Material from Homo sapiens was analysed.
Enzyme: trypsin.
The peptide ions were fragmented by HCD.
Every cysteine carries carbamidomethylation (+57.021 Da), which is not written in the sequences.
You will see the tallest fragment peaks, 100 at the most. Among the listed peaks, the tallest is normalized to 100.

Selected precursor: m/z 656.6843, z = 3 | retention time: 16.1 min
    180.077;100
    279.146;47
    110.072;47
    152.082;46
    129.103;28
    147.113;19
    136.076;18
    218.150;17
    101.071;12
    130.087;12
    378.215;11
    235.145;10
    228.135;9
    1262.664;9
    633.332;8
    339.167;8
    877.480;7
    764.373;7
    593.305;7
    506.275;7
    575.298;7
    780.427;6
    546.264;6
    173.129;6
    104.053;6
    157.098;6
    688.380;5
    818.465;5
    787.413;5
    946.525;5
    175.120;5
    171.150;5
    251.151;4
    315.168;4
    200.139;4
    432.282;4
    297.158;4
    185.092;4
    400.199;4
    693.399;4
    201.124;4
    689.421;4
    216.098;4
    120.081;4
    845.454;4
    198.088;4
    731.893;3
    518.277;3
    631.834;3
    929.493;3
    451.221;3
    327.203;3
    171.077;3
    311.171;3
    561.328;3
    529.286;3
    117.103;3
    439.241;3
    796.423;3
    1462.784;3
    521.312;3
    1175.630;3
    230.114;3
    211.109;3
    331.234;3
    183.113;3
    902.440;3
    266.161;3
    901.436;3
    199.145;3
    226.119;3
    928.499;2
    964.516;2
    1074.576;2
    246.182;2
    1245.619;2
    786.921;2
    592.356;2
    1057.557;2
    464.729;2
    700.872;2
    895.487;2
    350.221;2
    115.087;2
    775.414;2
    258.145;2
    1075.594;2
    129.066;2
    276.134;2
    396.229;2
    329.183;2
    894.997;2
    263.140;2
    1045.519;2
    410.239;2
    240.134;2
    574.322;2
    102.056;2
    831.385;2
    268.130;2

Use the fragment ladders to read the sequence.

Precursor: m/z 656.6843; charge: 3+; neutral mass: 1967.031 Da.

Series: y; read from: C-terminus; start: water plus a proton (19.018):
y1 147.113: +128.095 = K
y2 218.150: +71.037 = A
y3 331.234: +113.084 = L/I
y4 432.282: +101.048 = T
y5 561.328: +129.046 = E
y6 689.421: +128.093 = K
y7 818.465: +129.044 = E
y8 946.525: +128.060 = Q
y9 1074.576: +128.051 = Q
y10 1175.630: +101.054 = T
y11 1262.664: +87.034 = S
y13 1462.784: +200.120 = perhaps L/I + S, or T + V (order unknown)
Taking the last y ion from MH+ leaves 505.25 = residues left unassigned

b series read N-terminus first; origin at a proton (1.007):
b1 180.077: +179.070 = H with the terminal +42.01
b2 279.146: +99.069 = V
b3 378.215: +99.069 = V
b4 506.275: +128.060 = Q
b5 593.305: +87.030 = S

Joining the ladders at b 593.305 and y 1262.664: 113.08 = L/I

The matched peptide reads (+42.01)-HVVQSISTQQEKETIAK and has a calculated mass of 1967.032 Da. The steps do not tell L from I, so the letters chosen there are not shown by the ladders.

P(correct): 0.99
Fragment ions:
101.071	imm(Q)
102.056	imm(E)
110.072	imm(H)
129.103	y1-H2O
130.087	y1-NH3
147.113	y1
152.082	a1
171.150	internal VV-CO
180.077	b1
198.088	internal QS-H2O
199.145	internal VV
200.139	y2-H2O
201.124	y2-NH3
216.098	internal QS
218.150	y2
228.135	internal VQ
230.114	internal TQ
240.134	internal EK-H2O
251.151	a2
258.145	internal EK
279.146	b2
297.158	b5^2
311.171	internal QSI-H2O
315.168	internal VQS
327.203	internal VVQ
329.183	internal QSI
331.234	y3
350.221	a3
378.215	b3
432.282	y4
506.275	b4
529.286	y9-NH3^2
561.328	y5
575.298	b5-H2O
593.305	b5
631.834	y11^2
688.380	y12^2
689.421	y6
731.893	y13^2
775.414	b7-H2O
786.921	y14-H2O^2
787.413	y14-NH3^2
818.465	y7
845.454	y15^2
894.997	y16^2
929.493	y8-NH3
946.525	y8
1057.557	y9-NH3
1074.576	y9
1175.630	y10
1262.664	y11
1462.784	y13
Looks chimeric with: YVHKDETMSPSTAFQVK, 3+, precursor 656.66. Ions: y2 246.182, b2 263.140, b3 400.199, y4 521.312, y6 693.399, y7 780.427, y8 877.480, y9 964.516